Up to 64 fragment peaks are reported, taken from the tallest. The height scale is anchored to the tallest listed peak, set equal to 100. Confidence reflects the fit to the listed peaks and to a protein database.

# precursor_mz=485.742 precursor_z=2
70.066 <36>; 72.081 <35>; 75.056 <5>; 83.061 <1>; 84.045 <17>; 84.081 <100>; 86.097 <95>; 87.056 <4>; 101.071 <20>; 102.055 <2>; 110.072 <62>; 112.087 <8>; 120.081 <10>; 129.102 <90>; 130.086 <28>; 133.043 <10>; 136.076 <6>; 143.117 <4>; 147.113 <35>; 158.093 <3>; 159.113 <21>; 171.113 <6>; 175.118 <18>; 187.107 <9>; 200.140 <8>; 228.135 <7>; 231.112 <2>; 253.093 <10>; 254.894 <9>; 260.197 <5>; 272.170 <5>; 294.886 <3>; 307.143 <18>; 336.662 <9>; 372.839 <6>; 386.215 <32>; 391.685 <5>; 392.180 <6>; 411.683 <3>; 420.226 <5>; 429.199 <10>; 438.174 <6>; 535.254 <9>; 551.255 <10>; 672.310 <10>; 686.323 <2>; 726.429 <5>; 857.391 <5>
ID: LGQHDLC(cam)K (firm, 99%)
Intensity explained: 69%; Residues whose order the peaks leave open: none
Explained peaks:
84.081: immonium K-NH3
86.097: immonium L/I
129.102: y1-H2O+
110.072: immonium H
147.113: y1+
130.086: y1-NH3+
101.071: immonium Q
307.143: y2+
84.045: immonium Q-NH3
429.199: y7++
551.255: b5+
672.310: y5+
133.043: immonium C(cam)
336.662: y5++
535.254: y4+
438.174: int. GQHD
171.113: b2+
392.180: y6-NH3++
857.391: y7+
391.685: y6-H2O++
420.226: y3+
143.117: a2+

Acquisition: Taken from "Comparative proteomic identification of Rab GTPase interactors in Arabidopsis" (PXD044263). Taxonomy: Arabidopsis thaliana. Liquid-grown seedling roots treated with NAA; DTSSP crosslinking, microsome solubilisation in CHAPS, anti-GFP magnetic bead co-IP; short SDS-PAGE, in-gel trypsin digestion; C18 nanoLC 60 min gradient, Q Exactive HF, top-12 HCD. Sample conditions: strain: Col-0; material: roots; treatment: naphthyl acetic acid; dose: 5 µM; time: 3 days after treatment (17 days growth); medium: 0.3x Murashige and Skoog, 1% sucrose, liquid; extract: anti-GFP co-immunoprecipitation of crosslinked microsomes. Proteolysis was carried out with trypsin.